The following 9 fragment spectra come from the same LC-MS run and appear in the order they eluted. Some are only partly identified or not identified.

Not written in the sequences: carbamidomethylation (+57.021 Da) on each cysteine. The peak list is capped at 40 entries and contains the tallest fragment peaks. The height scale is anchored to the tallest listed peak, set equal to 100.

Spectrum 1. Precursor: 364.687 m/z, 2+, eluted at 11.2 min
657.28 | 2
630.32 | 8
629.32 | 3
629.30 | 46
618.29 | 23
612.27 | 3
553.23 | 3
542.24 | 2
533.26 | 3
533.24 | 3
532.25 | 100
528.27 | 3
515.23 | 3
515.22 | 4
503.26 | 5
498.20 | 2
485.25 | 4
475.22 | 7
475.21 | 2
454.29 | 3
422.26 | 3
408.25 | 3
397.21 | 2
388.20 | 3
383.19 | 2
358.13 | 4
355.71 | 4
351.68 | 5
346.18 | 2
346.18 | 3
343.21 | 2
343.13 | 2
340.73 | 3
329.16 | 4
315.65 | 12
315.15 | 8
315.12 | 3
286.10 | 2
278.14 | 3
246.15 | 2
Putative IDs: {"VPGENGR": "very likely, 85%"}
Observed mass: 727.359 Da
Fragment assignments:
y6^2 315.15
y3-NH3 329.16
y3 346.18
internal GENG 358.13
b4 383.19
y4 475.22
y5-NH3 515.22
y5 532.25
y6-NH3 612.27
y6 629.30

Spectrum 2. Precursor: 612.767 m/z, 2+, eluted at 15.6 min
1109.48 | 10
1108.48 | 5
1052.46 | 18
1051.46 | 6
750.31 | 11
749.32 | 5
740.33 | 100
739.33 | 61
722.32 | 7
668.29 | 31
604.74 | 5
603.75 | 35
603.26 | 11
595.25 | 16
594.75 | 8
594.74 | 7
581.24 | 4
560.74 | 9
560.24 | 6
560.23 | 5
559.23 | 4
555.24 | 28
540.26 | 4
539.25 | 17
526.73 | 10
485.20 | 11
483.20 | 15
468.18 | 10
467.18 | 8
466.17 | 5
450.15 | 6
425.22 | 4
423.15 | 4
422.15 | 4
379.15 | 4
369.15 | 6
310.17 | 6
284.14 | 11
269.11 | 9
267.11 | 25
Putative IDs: not identified
Observed mass: 1223.519 Da

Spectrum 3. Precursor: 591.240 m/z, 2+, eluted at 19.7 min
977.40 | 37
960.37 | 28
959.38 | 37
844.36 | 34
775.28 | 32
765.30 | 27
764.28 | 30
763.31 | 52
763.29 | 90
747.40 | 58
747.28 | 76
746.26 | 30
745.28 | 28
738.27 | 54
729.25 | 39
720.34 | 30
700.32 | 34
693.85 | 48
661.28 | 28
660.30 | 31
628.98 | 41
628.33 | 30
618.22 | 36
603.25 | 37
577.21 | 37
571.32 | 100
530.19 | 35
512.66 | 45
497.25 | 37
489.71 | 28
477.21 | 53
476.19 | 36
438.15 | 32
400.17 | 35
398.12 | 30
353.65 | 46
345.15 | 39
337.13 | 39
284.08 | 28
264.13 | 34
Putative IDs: unidentified
Observed mass: 1180.465 Da

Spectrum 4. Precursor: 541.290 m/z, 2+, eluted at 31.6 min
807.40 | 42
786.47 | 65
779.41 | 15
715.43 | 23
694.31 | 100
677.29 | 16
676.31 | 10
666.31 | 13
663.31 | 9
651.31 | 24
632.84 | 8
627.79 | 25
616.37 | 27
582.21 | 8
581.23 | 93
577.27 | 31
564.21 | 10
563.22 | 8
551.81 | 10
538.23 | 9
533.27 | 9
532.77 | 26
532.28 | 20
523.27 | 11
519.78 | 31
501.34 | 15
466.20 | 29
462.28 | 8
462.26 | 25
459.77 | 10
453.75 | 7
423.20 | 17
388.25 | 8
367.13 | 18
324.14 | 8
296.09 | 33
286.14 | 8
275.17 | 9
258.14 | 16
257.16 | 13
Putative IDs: unidentified
Observed mass: 1080.565 Da

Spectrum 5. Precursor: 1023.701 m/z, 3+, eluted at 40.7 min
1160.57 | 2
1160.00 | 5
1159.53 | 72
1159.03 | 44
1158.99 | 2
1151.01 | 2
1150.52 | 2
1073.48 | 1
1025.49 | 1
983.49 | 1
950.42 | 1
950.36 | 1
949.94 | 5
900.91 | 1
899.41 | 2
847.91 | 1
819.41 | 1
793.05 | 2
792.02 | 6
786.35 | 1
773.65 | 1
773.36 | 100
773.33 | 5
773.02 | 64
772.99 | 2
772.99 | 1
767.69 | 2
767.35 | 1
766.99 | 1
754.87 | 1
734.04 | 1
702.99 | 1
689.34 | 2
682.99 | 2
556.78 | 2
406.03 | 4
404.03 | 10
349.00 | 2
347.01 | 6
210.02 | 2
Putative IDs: unknown
Observed mass: 3068.081 Da

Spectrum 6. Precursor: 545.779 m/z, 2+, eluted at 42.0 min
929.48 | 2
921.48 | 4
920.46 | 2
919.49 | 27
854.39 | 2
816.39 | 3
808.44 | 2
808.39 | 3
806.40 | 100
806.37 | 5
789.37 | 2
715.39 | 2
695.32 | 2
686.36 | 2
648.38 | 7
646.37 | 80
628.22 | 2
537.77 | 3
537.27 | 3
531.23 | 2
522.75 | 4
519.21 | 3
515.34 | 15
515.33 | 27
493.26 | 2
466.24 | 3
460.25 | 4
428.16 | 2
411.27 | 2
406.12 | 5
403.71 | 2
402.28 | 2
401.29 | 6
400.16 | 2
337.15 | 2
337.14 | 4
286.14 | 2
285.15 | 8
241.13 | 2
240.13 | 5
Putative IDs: no confident match
Observed mass: 1089.543 Da

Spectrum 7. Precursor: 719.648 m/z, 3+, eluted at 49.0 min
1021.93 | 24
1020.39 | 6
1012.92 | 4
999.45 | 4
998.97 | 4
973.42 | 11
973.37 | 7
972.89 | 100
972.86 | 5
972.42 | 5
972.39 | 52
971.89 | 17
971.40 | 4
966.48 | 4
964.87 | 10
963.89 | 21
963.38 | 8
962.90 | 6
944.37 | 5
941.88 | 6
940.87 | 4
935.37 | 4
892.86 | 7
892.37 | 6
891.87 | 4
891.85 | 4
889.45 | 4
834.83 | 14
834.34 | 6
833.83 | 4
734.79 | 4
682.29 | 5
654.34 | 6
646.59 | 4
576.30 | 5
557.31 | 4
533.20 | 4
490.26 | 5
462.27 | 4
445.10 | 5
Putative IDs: none found
Observed mass: 2155.922 Da

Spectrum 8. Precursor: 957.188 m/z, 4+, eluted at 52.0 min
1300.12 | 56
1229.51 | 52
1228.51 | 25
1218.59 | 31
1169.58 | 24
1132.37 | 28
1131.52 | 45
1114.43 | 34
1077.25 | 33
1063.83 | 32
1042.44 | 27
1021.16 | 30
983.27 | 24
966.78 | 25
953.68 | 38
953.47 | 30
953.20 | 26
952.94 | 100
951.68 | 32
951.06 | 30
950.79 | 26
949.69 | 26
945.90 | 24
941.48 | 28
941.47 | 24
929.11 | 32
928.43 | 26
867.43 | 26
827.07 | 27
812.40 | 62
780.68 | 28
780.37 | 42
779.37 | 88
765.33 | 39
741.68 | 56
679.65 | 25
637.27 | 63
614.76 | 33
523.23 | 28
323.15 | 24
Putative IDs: {"KMYFLTAHHCGMGTASTAASIVVYWNYQNSTCR": "very likely, 90%"}
Observed mass: 3824.723 Da
Fragment assignments:
y4 523.23
y9^2 614.76
y5 637.27
b19^3 679.65
y6 765.33
b22^3 779.37
b23^3 812.40
precursor-NH3^4 952.94
b26^3 966.78
b27^3 1021.16
y8 1042.44
b28^3 1063.83
y9 1228.51

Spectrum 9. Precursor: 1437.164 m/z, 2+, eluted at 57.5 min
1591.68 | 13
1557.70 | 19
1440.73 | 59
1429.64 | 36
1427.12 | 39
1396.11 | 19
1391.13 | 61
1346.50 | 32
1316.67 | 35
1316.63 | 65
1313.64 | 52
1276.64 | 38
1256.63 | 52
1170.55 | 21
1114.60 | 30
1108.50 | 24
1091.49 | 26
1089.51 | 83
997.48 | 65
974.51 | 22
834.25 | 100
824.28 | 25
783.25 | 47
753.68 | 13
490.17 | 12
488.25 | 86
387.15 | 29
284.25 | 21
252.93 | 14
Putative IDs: {"EYDMDESYAIQIVNIDPNYPQEVK": "long shot, 30%"}
Observed mass: 2872.313 Da
Fragment assignments:
b6 783.25
y8 974.51
y9 1089.51
y11 1316.63
b13 1557.70

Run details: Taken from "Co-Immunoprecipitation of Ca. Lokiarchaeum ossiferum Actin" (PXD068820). Source species: Candidatus Lokiarchaeum ossiferum. Experimental condition: material: formaldehyde-crosslinked cell lysate; treatment: anti-Lokiactin antibody pull-down; extract: immunoprecipitation, on-bead digest. Digestion enzyme: trypsin. MS/MS acquired on timsTOF HT.